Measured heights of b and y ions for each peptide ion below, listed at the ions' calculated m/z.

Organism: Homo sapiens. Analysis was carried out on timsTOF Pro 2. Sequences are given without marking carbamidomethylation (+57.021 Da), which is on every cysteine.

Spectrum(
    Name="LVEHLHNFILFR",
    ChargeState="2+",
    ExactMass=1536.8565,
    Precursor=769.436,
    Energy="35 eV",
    peaks=[(322.187, 3425, "y2+"), (435.271, 7314, "y3+"), (548.355, 9999, "y4+"), (729.404, 5278, "b6+"), (946.526, 6943, "y7+"), (1059.610, 9442, "y8+"), (1196.669, 4628, "y9+")]
)

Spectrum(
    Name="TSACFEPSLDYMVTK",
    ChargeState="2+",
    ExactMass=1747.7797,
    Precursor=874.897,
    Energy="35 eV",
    peaks=[(420.155, 5678, "b4+"), (478.269, 4321, "y4+"), (567.223, 5825, "b5+"), (641.333, 5434, "y5+"), (696.266, 9657, "b6+"), (756.360, 6650, "y6+"), (869.444, 3689, "y7+"), (880.351, 6503, "b8+"), (956.476, 4804, "y8+"), (993.435, 2815, "b9+"), (1053.529, 9999, "y9+"), (1108.462, 4611, "b10+"), (1182.571, 2622, "y10+"), (1271.525, 5097, "b11+"), (1329.640, 2671, "y11+")]
)

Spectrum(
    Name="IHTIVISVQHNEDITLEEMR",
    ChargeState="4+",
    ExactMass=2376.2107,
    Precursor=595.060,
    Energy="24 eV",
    peaks=[(306.159, 8940, "y2+"), (339.168, 8847, "y5++"), (352.198, 2356, "b3+"), (435.202, 6059, "y3+"), (465.282, 5385, "b4+"), (564.245, 7885, "y4+"), (564.350, 4038, "b5+"), (677.329, 6249, "y5+"), (677.434, 3989, "b6+"), (743.886, 8896, "b13++"), (764.466, 4904, "b7+"), (778.376, 6586, "y6+"), (800.428, 9999, "b14++"), (807.383, 5624, "y13++"), (850.899, 9086, "y14++"), (850.952, 6489, "b15++")]
)

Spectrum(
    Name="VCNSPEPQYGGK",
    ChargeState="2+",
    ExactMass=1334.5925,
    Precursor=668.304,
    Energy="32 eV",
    peaks=[(260.106, 8105, "b2+"), (261.156, 9848, "y3+"), (374.149, 6210, "b3+"), (424.219, 6664, "y4+"), (461.181, 8788, "b4+"), (649.330, 7651, "y6+"), (687.277, 5380, "b6+"), (778.373, 4318, "y7+"), (875.426, 9999, "y8+"), (912.388, 3029, "b8+"), (962.458, 1742, "y9+"), (1075.451, 4924, "b9+"), (1076.501, 6513, "y10+"), (1236.531, 757, "y11+")]
)

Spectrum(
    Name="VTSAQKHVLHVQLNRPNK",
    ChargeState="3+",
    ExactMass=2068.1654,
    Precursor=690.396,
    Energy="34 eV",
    peaks=[(551.312, 7099, "b10++"), (600.846, 9057, "b11++"), (609.857, 6157, "y10++"), (628.353, 5288, "y5+"), (664.875, 9999, "b12++"), (727.921, 6303, "y12++"), (741.437, 5507, "y6+"), (791.968, 5146, "y13++"), (856.489, 6230, "b15++"), (869.495, 6015, "y7+"), (891.516, 7607, "y15++"), (935.032, 7099, "y16++"), (968.564, 5073, "y8+"), (985.556, 5361, "y17++"), (1200.685, 2536, "b11+")]
)

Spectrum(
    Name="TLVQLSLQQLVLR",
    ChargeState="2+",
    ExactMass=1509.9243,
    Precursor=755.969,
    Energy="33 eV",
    peaks=[(288.203, 6215, "y2+"), (442.266, 9999, "b4+"), (500.355, 3174, "y4+"), (555.350, 5912, "b5+"), (628.414, 6044, "y5+"), (642.382, 5219, "b6+"), (755.466, 3564, "b7+"), (756.473, 6215, "y6+"), (869.557, 3130, "y7+"), (956.589, 5000, "y8+"), (1011.583, 4782, "b9+"), (1069.673, 6738, "y9+"), (1124.667, 5781, "b10+"), (1197.731, 4609, "y10+"), (1296.800, 3000, "y11+")]
)

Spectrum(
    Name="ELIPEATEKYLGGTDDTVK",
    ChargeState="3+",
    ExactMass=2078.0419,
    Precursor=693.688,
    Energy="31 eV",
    peaks=[(243.134, 9389, "b2+"), (356.218, 8432, "b3+"), (453.232, 9999, "y9++"), (462.256, 4521, "y4+"), (735.352, 5566, "y7+"), (749.375, 2174, "y14++"), (792.373, 9999, "y8+"), (862.423, 7045, "y16++"), (866.917, 6347, "b16++"), (905.457, 6694, "y9+"), (918.965, 5390, "y17++"), (975.507, 7128, "y18++"), (1196.616, 7392, "y11+")]
)

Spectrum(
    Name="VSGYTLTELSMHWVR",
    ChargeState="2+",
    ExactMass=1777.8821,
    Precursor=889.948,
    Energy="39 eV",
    peaks=[(508.240, 6396, "b5+"), (597.326, 9042, "y4+"), (722.372, 8896, "b7+"), (815.398, 9999, "y6+"), (928.482, 9706, "y7+"), (1051.531, 5585, "b10+"), (1057.525, 9926, "y8+"), (1158.572, 6176, "y9+")]
)

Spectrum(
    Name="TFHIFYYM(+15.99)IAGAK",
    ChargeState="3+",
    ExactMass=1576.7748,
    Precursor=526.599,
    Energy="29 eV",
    peaks=[(275.171, 6191, "y3+"), (346.208, 5893, "y4+"), (386.182, 2856, "b3+"), (459.293, 7558, "y5+"), (486.734, 9999, "b7++"), (499.266, 6132, "b4+"), (606.328, 7738, "y6+"), (646.335, 3154, "b5+"), (769.391, 536, "y7+"), (809.398, 3691, "b6+"), (932.455, 1608, "y8+"), (972.461, 5893, "b7+"), (1119.497, 3332, "b8+")]
)

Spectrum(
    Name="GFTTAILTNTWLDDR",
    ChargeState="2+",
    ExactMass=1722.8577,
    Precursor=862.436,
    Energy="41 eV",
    peaks=[(290.146, 3332, "y2+"), (306.145, 4279, "b3+"), (405.173, 1477, "y3+"), (407.193, 3296, "b4+"), (478.230, 5151, "b5+"), (518.257, 4167, "y4+"), (591.314, 5532, "b6+"), (704.336, 2311, "y5+"), (704.398, 2690, "b7+"), (805.384, 3864, "y6+"), (805.445, 3977, "b8+"), (919.427, 2500, "y7+"), (1020.474, 9999, "y8+"), (1133.559, 7841, "y9+"), (1246.643, 3220, "y10+"), (1317.680, 3559, "y11+"), (1319.699, 2159, "b12+"), (1549.753, 5039, "b14+")]
)

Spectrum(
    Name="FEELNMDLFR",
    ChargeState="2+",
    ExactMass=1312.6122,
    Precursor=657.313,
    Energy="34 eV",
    peaks=[(406.161, 5278, "b3+"), (435.271, 6557, "y3+"), (519.245, 8881, "b4+"), (550.298, 7201, "y4+"), (681.339, 3840, "y5+"), (795.382, 9438, "y6+"), (908.466, 9999, "y7+"), (1037.508, 1760, "y8+"), (1166.551, 5200, "y9+")]
)

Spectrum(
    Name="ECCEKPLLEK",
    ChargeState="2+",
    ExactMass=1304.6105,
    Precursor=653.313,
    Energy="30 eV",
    peaks=[(290.081, 7958, "b2+"), (389.239, 9999, "y3+"), (450.111, 8910, "b3+"), (502.324, 7348, "y4+"), (579.154, 8368, "b4+"), (599.376, 8979, "y5+"), (707.249, 6664, "b5+"), (727.471, 7485, "y6+"), (856.514, 3808, "y7+"), (917.386, 2993, "b7+"), (1016.544, 6938, "y8+"), (1030.470, 8568, "b8+"), (1159.512, 7416, "b9+")]
)